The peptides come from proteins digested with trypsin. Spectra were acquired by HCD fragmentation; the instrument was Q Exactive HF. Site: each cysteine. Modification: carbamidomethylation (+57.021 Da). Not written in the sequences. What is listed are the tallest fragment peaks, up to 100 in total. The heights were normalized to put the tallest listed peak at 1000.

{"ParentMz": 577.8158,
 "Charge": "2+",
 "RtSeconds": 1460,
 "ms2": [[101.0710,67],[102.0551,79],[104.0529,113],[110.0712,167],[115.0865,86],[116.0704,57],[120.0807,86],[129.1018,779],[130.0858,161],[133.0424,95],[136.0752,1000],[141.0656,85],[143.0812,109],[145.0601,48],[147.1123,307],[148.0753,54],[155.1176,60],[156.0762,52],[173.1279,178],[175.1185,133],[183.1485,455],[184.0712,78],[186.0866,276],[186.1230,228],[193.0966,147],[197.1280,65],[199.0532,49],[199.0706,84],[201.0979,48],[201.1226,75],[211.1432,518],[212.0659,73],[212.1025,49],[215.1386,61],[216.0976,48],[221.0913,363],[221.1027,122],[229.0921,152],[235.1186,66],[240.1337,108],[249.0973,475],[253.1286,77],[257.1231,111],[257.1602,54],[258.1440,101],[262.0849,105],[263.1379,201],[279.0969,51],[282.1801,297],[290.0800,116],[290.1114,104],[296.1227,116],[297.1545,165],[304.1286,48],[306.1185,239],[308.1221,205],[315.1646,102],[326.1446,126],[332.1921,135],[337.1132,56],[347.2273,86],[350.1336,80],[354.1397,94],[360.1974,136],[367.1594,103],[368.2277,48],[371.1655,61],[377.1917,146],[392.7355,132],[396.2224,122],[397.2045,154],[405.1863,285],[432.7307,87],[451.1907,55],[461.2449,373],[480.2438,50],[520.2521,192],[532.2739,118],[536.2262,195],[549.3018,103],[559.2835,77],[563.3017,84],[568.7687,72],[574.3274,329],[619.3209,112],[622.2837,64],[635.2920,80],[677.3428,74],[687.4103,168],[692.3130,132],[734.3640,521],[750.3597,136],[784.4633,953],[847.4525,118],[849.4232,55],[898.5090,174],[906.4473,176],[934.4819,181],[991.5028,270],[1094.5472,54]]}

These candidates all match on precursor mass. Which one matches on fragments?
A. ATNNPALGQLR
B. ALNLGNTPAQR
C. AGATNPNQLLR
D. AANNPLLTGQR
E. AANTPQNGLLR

D fits best.

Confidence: very high, 99%
Fragment assignments:
101.0710 → Imm-Q
115.0865 → a2
143.0812 → b2
175.1185 → y1
257.1231 → b3
354.1397 → b4-NH3
360.1974 → y3
371.1655 → b4
392.7355 → y7²⁺
451.1907 → b5-NH3
461.2449 → y4
574.3274 → y5
687.4103 → y6
784.4633 → y7
898.5090 → y8